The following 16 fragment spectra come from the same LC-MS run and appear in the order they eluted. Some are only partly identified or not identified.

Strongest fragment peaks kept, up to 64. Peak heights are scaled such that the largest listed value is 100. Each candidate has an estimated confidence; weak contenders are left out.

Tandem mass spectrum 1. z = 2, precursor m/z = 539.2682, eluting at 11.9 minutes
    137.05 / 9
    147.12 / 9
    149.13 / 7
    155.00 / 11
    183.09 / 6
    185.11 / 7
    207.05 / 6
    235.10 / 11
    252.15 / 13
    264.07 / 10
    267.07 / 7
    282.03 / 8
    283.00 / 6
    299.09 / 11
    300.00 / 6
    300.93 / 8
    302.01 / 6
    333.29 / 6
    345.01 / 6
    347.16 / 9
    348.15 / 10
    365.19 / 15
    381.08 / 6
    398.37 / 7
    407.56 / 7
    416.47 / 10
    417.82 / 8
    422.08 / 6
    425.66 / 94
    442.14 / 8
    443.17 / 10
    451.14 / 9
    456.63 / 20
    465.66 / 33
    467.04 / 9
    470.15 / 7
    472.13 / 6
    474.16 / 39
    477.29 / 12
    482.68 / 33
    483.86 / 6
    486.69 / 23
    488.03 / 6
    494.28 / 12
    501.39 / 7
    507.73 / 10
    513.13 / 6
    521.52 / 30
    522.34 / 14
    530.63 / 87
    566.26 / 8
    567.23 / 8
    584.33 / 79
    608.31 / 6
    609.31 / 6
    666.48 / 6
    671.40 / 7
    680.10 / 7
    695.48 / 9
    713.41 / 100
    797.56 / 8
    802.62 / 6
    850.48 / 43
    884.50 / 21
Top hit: INHEGEVNR[Label:13C(6)15N(4)]
Chance of being right: 99%
Could also be: none
Calculated mass: 1076.5238 Da
Explained peaks:
713.41	y6
425.66	y7 2+
530.63	precursor-H2O 2+
584.33	y5
850.48	y7
482.68	y8 2+
365.19	b3
494.28	b4
477.29	b4-NH3
299.09	y2
348.15	b3-NH3
347.16	b3-H2O
566.26	y5-H2O
398.37	y3
185.11	y1

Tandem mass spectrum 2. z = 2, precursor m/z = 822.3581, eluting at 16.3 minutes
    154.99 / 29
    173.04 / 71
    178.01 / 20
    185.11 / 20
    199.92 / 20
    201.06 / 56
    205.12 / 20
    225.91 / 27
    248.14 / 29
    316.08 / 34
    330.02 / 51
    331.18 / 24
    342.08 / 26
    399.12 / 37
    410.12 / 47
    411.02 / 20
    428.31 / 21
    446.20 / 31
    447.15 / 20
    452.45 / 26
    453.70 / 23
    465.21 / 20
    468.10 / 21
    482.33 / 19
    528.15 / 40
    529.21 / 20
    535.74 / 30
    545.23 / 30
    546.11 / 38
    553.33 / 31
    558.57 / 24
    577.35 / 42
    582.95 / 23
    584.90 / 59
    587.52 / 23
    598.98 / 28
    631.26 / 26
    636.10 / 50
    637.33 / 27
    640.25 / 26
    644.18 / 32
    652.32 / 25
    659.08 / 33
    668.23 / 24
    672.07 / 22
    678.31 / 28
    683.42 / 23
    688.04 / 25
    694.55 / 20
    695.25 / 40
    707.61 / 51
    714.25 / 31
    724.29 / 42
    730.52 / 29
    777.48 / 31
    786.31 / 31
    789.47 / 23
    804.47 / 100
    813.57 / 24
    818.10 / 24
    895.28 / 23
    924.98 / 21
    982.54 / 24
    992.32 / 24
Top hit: AEEAQK[Label:13C(6)15N(2)]TESVDNEGE
Chance of being right: 99%
Could also be: none
Calculated mass: 1642.7050 Da; Protein match: High mobility group nucleosome-binding domain-containing protein 3 (HMGN3, Q15651)
Explained peaks:
173.04	a2
201.06	b2
330.02	b3
813.57	precursor-H2O 2+
982.54	b9
895.28	b8
205.12	y2

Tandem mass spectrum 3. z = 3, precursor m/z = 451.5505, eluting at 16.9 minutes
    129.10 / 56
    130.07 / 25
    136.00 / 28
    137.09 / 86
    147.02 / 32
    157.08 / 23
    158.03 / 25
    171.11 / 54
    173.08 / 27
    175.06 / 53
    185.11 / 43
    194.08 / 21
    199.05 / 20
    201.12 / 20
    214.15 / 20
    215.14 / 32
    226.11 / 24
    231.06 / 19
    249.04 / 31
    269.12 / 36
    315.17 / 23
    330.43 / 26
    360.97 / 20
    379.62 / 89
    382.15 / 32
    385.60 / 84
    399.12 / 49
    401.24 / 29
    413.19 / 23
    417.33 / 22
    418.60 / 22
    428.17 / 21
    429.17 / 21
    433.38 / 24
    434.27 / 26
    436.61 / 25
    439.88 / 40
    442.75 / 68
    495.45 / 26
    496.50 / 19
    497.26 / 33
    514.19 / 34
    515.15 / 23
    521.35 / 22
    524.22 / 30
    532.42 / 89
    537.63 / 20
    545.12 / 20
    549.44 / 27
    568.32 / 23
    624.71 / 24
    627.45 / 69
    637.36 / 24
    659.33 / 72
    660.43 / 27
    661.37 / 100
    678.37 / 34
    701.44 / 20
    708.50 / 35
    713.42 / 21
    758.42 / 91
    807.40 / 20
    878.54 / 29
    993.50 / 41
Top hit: SSNADAEEK[Label:13C(6)15N(2)]LDR[Label:13C(6)15N(4)]
Chance of being right: 99%
Could also be: none
Calculated mass: 1351.6335 Da; Protein match: Polyglutamine-binding protein 1 (PQBP1, O60828)
Explained peaks:
175.06	b2
185.11	y1
993.50	y8
439.88	y7 2+
678.37	y5
497.26	y8 2+
147.02	a2
878.54	y7
549.44	y4
413.19	y3
157.08	b2-H2O
807.40	y6

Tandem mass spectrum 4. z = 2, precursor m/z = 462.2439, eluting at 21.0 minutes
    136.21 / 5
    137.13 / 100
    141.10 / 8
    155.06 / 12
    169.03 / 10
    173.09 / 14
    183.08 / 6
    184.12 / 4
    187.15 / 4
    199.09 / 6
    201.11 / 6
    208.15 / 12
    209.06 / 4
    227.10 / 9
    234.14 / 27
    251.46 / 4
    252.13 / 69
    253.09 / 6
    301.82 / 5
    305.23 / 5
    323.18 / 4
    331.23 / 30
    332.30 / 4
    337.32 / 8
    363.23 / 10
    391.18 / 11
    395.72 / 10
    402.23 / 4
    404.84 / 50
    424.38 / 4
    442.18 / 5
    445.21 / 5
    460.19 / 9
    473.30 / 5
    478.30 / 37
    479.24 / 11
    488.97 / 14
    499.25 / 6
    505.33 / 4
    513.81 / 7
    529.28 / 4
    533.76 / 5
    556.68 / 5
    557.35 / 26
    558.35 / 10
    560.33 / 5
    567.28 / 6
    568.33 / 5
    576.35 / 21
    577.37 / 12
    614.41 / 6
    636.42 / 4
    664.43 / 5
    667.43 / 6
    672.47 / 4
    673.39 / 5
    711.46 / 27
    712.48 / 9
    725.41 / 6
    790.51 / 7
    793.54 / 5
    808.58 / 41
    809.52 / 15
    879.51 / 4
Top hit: NHPPEPPK[Label:13C(6)15N(2)]
Chance of being right: 95%
Could also be: none
Calculated mass: 922.4752 Da; Protein match: G protein-coupled receptor kinase 5 (GRK5, P34947)
Explained peaks:
137.13	y1-H2O
252.13	b2 or y2
478.30	y4
331.23	y3-H2O or b3-H2O
234.14	b2-H2O or y2-H2O
557.35	b5-H2O or y5-H2O
155.06	y1
479.24	y4 M+1
460.19	y4-H2O

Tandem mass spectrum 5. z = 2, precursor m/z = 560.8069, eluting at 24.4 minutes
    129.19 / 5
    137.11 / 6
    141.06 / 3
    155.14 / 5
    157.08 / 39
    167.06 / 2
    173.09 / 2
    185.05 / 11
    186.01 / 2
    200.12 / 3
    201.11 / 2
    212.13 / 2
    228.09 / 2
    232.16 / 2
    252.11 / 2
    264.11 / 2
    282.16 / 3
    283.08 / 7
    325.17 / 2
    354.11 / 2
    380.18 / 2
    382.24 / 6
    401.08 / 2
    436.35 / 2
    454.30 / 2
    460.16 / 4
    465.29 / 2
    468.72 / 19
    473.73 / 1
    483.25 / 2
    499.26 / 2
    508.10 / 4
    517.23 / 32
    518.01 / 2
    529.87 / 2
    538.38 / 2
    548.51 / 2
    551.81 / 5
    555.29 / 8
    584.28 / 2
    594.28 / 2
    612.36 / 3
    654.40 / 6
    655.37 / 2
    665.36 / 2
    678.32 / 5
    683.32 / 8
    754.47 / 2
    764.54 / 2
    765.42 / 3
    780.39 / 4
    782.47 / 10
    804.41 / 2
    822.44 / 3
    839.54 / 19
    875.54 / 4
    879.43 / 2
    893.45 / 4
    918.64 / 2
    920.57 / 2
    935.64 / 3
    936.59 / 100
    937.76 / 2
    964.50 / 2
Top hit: SPPGQVTEAVK[Label:13C(6)15N(2)]
Chance of being right: 99%
Could also be: none
Calculated mass: 1119.6015 Da; Protein match: Aldo-keto reductase family 1 member B1 (AKR1B1, P15121)
Explained peaks:
936.59	y9
157.08	a2
517.23	y10 2+
468.72	y9 2+
839.54	y8
185.05	b2
782.47	y7
555.29	y5
137.11	y1-H2O
654.40	y6
155.14	y1
551.81	precursor-H2O 2+
822.44	y8-NH3
282.16	b3
765.42	y7-NH3
325.17	y3
454.30	y4
764.54	y7-H2O
937.76	y9 M+1
167.06	b2-H2O
436.35	y4-H2O
264.11	b3-H2O
655.37	y6 M+1

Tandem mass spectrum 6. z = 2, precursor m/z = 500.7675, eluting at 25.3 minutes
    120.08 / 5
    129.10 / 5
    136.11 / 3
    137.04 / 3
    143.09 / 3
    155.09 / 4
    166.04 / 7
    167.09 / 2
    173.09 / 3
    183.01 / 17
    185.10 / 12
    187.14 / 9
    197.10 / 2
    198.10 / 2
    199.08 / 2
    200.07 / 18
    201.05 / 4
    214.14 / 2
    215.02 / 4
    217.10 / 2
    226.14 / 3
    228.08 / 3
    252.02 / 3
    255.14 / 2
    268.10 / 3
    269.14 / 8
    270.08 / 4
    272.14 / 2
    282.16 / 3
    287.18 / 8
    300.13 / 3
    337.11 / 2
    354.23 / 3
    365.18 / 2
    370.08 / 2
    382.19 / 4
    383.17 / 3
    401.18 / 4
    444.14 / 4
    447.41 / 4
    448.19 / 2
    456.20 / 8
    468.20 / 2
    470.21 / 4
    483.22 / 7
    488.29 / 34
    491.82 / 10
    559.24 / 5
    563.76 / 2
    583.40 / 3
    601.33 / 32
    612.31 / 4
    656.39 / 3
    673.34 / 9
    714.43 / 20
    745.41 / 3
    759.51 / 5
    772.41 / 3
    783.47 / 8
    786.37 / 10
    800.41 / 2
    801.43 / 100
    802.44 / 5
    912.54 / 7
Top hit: AQSLLSTDR[Label:13C(6)15N(4)]
Chance of being right: 99%
Could also be: none
Calculated mass: 999.5224 Da; Protein match: 26S proteasome non-ATPase regulatory subunit 11 (PSMD11, O00231)
Explained peaks:
801.43	y7
488.29	y4
601.33	y5
714.43	y6
200.07	b2
183.01	b2-NH3
185.10	y1
491.82	precursor-H2O 2+
673.34	a7
783.47	y7-H2O
269.14	b3-H2O
287.18	b3
912.54	y8-NH3
802.44	y7 M+1
401.18	y3
382.19	b4-H2O
470.21	y4-H2O
282.16	y2-H2O
300.13	y2

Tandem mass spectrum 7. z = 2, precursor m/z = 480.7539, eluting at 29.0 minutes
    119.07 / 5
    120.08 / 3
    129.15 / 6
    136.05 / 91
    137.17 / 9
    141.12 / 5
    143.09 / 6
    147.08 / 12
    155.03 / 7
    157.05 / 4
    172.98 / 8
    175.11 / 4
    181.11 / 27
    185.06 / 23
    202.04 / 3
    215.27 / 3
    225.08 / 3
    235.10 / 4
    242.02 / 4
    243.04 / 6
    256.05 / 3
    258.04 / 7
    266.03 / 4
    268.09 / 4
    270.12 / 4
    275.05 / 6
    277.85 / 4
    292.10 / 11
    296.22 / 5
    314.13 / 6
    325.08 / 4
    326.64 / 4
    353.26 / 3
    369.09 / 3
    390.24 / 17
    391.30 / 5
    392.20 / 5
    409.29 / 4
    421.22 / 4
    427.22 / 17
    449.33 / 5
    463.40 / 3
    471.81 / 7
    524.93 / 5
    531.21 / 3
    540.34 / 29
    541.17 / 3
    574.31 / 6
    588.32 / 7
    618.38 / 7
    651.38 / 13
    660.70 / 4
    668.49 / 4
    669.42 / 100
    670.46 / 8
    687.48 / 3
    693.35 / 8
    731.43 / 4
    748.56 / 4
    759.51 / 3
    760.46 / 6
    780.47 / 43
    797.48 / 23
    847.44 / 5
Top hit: YQELLER[Label:13C(6)15N(4)]
Chance of being right: 99%
Could also be: none
Calculated mass: 959.4952 Da; Protein match: Polyadenylate-binding protein-interacting protein 1 (PAIP1, Q9H074)
Explained peaks:
669.42	y5
780.47	y6-NH3
540.34	y4
185.06	y1
797.48	y6
390.24	y6-H2O 2+
427.22	y3
651.38	y5-H2O
292.10	b2
670.46	y5 M+1
275.05	b2-NH3
314.13	y2
296.22	y2-H2O
409.29	y3-H2O
421.22	b3
541.17	y4 M+1

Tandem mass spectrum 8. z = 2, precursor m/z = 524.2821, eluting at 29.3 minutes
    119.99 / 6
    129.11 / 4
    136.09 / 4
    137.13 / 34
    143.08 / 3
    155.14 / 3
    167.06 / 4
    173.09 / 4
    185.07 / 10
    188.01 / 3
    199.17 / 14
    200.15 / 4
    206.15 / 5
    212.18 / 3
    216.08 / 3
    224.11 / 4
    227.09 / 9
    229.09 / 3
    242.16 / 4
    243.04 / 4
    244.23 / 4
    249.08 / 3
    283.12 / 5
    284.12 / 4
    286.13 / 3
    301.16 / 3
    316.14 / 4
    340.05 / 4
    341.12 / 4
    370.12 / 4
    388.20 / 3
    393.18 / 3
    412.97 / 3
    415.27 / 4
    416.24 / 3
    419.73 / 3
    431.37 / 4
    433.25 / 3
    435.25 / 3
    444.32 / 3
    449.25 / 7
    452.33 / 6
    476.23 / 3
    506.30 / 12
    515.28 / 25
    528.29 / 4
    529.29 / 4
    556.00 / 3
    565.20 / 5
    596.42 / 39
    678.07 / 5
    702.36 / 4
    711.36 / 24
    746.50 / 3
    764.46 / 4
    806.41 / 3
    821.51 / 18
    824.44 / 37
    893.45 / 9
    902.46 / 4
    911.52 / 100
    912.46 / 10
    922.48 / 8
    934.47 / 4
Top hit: K[Label:13C(6)15N(2)]SLDFYTR[Label:13C(6)15N(4)]
Chance of being right: 99%
Could also be: none
Calculated mass: 1046.5516 Da; Protein match: Lactoylglutathione lyase (GLO1, Q04760)
Explained peaks:
911.52	y7
596.42	y4
824.44	y6
515.28	precursor-H2O 2+
711.36	y5
185.07	y1
912.46	y7 M+1
227.09	b4 2+
893.45	y7-H2O
449.25	y3
119.99	immonium F
452.33	b4
206.15	b2-H2O
224.11	b2
136.09	immonium Y
286.13	y2
806.41	y6-H2O
435.25	b4-NH3

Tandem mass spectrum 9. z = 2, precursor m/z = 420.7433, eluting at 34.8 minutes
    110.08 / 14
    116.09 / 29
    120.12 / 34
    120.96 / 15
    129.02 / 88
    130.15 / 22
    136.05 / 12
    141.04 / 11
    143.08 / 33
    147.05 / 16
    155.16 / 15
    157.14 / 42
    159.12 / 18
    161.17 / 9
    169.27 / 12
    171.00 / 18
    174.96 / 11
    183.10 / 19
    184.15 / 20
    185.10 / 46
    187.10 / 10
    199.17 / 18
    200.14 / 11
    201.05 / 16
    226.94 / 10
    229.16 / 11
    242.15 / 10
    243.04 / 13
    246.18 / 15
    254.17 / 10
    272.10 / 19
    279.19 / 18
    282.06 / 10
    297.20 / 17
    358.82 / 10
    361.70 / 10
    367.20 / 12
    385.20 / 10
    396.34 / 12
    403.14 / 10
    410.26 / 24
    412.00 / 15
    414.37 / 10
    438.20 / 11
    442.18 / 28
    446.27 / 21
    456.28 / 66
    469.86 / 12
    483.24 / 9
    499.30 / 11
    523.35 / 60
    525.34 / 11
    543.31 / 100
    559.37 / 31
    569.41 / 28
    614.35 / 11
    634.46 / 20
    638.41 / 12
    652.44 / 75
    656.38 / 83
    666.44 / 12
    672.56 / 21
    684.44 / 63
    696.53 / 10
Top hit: LLASPSSR[Label:13C(6)15N(4)]
Chance of being right: 99%
Could also be: none
Calculated mass: 839.4740 Da; Protein match: Condensin complex subunit 2 (NCAPH, Q15003)
Explained peaks:
543.31	y5
656.38	b7
456.28	y4
185.10	y1
569.41	b6
272.10	y2
199.17	a2
412.00	precursor-H2O 2+
638.41	b7-H2O
614.35	y6
254.17	y2-H2O
385.20	b4

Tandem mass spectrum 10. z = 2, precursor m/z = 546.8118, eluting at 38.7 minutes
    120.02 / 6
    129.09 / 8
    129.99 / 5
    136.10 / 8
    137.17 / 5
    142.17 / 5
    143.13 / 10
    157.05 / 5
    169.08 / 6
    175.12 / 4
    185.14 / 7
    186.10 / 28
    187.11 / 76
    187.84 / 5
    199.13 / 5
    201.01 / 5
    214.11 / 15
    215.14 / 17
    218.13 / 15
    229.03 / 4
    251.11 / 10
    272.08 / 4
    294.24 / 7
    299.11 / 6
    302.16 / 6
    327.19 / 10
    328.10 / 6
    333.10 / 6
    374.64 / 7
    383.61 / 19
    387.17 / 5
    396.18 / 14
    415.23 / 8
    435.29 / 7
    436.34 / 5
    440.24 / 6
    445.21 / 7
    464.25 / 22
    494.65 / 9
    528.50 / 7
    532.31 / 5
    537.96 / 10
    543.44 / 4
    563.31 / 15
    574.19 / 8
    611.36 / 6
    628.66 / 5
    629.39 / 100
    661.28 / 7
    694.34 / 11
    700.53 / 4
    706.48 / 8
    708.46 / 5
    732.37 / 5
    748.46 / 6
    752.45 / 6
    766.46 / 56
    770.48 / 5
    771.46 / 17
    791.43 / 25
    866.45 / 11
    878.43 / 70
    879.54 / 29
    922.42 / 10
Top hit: NVIHPFLSR[Label:13C(6)15N(4)]
Chance of being right: 99%
Could also be: none
Calculated mass: 1091.6115 Da; Protein match: Valine--tRNA ligase (VARS1, P26640)
Explained peaks:
629.39	y5
766.46	y6
879.54	y7
186.10	a2
464.25	b4
214.11	b2
537.96	precursor-H2O 2+
327.19	b3
185.14	y1
440.24	y7 2+
611.36	y5-H2O
748.46	y6-H2O
120.02	immonium F
708.46	b6
532.31	y4
272.08	y2

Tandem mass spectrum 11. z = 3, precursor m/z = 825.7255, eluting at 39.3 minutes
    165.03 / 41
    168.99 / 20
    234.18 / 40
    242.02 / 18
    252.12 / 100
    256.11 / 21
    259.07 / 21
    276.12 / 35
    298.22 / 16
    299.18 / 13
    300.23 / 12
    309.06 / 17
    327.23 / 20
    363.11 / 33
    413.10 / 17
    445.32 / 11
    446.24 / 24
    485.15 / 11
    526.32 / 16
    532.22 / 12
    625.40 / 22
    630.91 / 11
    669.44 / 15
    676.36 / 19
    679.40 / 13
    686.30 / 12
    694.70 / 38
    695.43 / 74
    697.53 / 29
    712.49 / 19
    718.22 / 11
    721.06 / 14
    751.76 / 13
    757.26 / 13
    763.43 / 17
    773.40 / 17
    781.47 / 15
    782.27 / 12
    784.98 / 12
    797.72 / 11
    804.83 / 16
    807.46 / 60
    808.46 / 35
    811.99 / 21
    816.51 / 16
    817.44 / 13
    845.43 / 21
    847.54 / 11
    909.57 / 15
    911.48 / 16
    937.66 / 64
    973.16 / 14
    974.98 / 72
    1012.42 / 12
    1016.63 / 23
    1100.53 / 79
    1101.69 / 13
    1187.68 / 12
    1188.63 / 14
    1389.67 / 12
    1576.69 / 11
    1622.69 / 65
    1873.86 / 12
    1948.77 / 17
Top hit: FQPASAPAEDC[Carbamidomethyl]ISSSTEPK[Label:13C(6)15N(2)]PDPK[Label:13C(6)15N(2)]
Chance of being right: 90%
Could also be: none
Calculated mass: 2474.1606 Da; Protein match: Cytoskeleton-associated protein 5 (CKAP5, Q14008)
Explained peaks:
252.12	y2
1100.53	y21 2+
937.66	y17 2+
234.18	y2-H2O
276.12	b2
697.53	y6
446.24	y4-H2O
1016.63	y19 2+
625.40	y17 3+
259.07	b2-NH3
816.51	b16-H2O 2+
526.32	y14 3+
909.57	y8-H2O
1188.63	y11
973.16	y18 2+
1873.86	y17
1576.69	y14

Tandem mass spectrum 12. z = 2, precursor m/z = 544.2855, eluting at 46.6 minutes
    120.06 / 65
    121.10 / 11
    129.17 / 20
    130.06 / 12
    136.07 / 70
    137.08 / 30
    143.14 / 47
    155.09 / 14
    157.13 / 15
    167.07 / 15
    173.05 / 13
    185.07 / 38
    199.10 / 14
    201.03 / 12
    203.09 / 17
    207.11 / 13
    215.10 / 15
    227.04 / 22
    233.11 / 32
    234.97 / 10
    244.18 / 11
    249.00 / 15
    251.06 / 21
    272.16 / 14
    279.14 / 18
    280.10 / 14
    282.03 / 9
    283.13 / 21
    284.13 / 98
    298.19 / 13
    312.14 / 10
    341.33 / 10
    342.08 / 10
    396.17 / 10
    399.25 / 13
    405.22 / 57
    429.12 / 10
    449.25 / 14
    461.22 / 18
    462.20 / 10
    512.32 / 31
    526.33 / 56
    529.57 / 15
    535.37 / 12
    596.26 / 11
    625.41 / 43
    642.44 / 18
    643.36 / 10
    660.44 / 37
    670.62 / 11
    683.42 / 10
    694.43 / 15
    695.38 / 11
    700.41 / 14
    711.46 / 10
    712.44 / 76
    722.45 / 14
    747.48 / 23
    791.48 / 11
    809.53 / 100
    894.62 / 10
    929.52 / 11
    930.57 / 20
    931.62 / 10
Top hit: YDPSLLDVR[Label:13C(6)15N(4)]
Chance of being right: 99%
Could also be: none
Calculated mass: 1086.5585 Da; Protein match: Carbonic anhydrase-related protein (CA8, P35219)
Explained peaks:
809.53	y7
284.13	y2
712.44	y6
405.22	y7 2+
625.41	y5
185.07	y1
512.32	y4
251.06	a2
279.14	b2
694.43	y6-H2O
399.25	y3
535.37	precursor-H2O 2+
791.48	y7-H2O

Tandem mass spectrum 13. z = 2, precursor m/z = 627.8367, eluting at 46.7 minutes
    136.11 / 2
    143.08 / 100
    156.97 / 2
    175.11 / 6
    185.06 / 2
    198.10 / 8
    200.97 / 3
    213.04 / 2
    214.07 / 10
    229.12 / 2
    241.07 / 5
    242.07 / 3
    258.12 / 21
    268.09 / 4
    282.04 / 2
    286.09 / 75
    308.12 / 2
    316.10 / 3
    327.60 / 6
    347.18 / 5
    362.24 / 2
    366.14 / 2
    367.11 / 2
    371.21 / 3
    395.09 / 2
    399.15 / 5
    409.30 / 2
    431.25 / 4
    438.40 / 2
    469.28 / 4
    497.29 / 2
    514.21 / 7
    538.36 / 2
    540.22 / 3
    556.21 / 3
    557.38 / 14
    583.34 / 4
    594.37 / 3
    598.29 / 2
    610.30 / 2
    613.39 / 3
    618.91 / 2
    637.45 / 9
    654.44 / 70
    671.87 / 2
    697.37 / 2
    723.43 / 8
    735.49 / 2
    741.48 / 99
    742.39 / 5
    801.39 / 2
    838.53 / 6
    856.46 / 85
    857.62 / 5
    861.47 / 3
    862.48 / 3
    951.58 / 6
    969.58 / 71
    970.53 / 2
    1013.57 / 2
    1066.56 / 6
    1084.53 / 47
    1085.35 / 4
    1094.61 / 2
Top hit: [Carbamidomethyl]-LDIDSPPITAR
Chance of being right: 75%
Could also be: another sequence or form (25%)
Explained peaks:
143.08	a1
741.48	y7
856.46	y8
286.09	b2
969.58	y9
654.44	y6
1084.53	y10
258.12	a2
557.38	y5
637.45	y6-NH3
723.43	y7-H2O
514.21	b4
951.58	y9-H2O
838.53	y8-H2O
175.11	y1
1066.56	y10-H2O
347.18	y3
399.15	b3
742.39	y7 M+1
857.62	y8 M+1
583.34	b5-H2O
1085.35	y10 M+1
268.09	b2-H2O
540.22	y5-NH3
970.53	y9 M+1
618.91	precursor-H2O 2+
229.12	y2-NH3

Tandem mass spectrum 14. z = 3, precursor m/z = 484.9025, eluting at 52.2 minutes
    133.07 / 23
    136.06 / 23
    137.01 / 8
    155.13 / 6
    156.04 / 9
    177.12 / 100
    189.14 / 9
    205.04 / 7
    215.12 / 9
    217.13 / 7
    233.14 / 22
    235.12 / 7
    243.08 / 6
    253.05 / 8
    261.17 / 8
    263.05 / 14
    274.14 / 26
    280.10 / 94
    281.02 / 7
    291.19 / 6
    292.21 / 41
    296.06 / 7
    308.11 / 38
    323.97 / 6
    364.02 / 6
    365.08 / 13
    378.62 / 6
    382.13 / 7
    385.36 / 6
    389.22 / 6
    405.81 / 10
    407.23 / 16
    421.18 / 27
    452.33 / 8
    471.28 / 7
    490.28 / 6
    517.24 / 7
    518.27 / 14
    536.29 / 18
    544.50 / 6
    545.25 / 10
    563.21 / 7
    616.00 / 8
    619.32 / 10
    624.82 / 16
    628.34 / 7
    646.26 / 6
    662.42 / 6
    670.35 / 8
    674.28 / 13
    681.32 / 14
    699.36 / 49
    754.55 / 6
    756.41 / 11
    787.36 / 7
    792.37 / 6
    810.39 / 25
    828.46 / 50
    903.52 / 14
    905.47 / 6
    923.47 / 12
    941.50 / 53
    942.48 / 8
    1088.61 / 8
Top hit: IC[Carbamidomethyl]YIFHETFGR[Label:13C(6)15N(4)]
Chance of being right: 85%
Could also be: another sequence or form (15%)
Calculated mass: 1451.6895 Da; Protein match: Dynamin-1-like protein (DNM1L, O00429)
Explained peaks:
274.14	b2
136.06	immonium Y
903.52	y7
756.41	y6
619.32	y5
253.05	y6 3+
670.35	y10 2+
452.33	y7 2+
378.62	y6 2+
389.22	y3
490.28	y4

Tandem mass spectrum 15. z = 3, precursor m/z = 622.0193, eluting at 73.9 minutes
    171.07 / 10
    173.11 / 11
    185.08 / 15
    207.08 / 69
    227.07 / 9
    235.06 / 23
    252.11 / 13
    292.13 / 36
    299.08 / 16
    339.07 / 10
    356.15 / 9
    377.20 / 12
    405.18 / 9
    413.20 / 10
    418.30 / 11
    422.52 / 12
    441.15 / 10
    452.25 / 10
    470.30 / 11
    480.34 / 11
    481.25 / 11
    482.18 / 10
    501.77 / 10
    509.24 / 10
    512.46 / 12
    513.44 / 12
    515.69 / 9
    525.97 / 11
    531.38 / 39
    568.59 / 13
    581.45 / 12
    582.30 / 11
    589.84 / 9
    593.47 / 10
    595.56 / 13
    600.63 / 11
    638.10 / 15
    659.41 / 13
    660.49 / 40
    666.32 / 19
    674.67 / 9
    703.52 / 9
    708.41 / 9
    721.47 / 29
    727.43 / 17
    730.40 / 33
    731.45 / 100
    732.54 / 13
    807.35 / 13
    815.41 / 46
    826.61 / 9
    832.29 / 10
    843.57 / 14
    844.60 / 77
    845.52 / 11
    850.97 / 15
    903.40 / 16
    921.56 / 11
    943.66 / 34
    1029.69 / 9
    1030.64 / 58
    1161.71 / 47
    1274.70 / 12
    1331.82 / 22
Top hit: YAGLQGLMSVLAEIR[Label:13C(6)15N(4)]PK[Label:13C(6)15N(2)]
Chance of being right: 99%
Could also be: none
Calculated mass: 1863.0407 Da; Protein match: Glycogen debranching enzyme (AGL, P35573)
Explained peaks:
731.45	y6
844.60	y7
207.08	a2
1030.64	y9
1161.71	y10
815.41	y15 2+
660.49	y5
531.38	y4
292.13	b3
943.66	y8
730.40	y13 2+
721.47	y13-H2O 2+
235.06	b2
1331.82	y12
666.32	y12 2+
638.10	y11 2+
850.97	y16 2+
252.11	y2
732.54	y6 M+1
581.45	y10 2+
377.20	a4
1274.70	y11
921.56	b9
418.30	y3
845.52	y7 M+1
452.25	b9-H2O 2+
501.77	b10-H2O 2+
405.18	b4
703.52	b7

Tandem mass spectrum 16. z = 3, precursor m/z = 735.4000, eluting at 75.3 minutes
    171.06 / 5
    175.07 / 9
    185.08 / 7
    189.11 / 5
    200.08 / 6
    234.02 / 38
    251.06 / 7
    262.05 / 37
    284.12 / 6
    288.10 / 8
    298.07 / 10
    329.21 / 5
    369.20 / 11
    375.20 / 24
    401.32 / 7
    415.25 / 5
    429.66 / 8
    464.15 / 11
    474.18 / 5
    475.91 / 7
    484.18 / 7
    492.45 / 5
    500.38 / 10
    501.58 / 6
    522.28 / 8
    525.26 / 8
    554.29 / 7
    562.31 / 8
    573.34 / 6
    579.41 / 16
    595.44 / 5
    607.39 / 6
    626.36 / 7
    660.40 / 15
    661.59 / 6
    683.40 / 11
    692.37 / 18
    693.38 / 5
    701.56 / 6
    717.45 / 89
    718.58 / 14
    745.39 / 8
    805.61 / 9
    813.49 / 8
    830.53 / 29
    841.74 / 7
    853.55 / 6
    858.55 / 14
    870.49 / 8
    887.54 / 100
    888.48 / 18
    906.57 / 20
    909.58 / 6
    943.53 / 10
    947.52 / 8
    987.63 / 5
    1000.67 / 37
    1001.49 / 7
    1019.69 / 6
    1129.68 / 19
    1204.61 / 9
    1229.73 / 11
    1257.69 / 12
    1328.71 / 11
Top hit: [Carbamidomethyl]-GFLFGPSLAQELGLGC[Carbamidomethyl]VLIR
Chance of being right: 55%
Could also be: another sequence or form (45%)
Explained peaks:
887.54	y8
717.45	y6
234.02	a2
262.05	b2
1000.67	y9
830.53	y7
375.20	b3
906.57	y17-H2O 2+
1129.68	y10
888.48	y8 M+1
579.41	b5
660.40	y5
858.55	b8-H2O
718.58	y6 M+1
1257.69	y11
1328.71	y12
500.38	y4
175.07	y1
1204.61	b11
745.39	b7-H2O
522.28	b4
813.49	y15 2+ or y7-NH3
870.49	y8-NH3
562.31	b5-NH3
947.52	b9
288.10	y2
401.32	y3
1001.49	y9 M+1
661.59	y5 M+1

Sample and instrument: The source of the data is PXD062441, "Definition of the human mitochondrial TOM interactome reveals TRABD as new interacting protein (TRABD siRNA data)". Species of origin: Homo sapiens. Experimental condition: strain: HEK293 Flp-In T-REx; material: whole cell lysate; medium: SILAC DMEM high glucose with 10% dialyzed FBS; time: 72 h after siRNA transfection; silac mix: TRABD siRNA versus non-targeting siRNA. Peptides were produced with trypsin as the protease. The fragmentation method was HCD, and the measurements were made on Orbitrap Ascend. Fragment masses are of low resolution, good to about 0.5 m/z.